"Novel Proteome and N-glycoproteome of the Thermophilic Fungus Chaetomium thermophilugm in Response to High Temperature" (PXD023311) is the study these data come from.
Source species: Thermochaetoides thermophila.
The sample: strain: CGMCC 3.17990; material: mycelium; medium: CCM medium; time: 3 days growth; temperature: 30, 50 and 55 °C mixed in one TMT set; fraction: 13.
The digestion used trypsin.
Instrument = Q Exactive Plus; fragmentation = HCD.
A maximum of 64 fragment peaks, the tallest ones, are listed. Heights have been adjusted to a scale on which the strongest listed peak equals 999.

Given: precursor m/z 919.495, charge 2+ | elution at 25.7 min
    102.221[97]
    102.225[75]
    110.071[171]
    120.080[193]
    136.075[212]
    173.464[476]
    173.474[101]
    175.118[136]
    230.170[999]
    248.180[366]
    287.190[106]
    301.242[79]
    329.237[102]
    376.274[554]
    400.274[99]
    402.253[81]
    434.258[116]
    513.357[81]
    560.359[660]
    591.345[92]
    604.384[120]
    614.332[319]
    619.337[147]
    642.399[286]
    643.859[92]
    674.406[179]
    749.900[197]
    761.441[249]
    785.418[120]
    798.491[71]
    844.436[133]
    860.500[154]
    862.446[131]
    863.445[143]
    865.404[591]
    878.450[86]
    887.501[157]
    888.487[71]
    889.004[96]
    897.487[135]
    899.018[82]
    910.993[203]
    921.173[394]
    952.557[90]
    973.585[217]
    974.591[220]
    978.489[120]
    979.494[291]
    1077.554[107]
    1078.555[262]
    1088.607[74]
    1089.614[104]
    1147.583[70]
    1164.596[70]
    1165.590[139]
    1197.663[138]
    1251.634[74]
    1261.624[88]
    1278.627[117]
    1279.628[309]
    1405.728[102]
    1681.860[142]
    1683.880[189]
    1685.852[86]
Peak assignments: Imm-F = 120.080; cleaved tag = 230.170; b1 = 287.190; y1 = 376.274; b2 = 434.258; y3 = 560.359; a5 = 591.345; b5 = 619.337; y4 = 674.406; y6 = 860.500; b7 = 865.404; y7 = 973.585; y7 iso1 = 974.591; b8 = 978.489; b9 = 1077.554; y8 = 1088.607; b10 = 1164.596; b11 = 1278.627
Top hit: (tmt)-GFGGAMDLVSNPSK(tmt)
ID confidence: 0.99
Modified residues: a TMT 6/10/11-plex tag on the N-terminus and a TMT 6/10/11-plex tag on K14
Elemental formula: C75[13C]8H134N18[15N]2O24S
Calculated monoisotopic mass: 1836.9810 Da
Matched intensity: 39%
Backbone bonds with an ion: 10 of 13
Protein: Succinyl-CoA:3-ketoacid-coenzyme A transferase (CTHT_0017510, G0S2K1)
Location: 428-441
Stretches of unproven order: G3-A5, P12-S13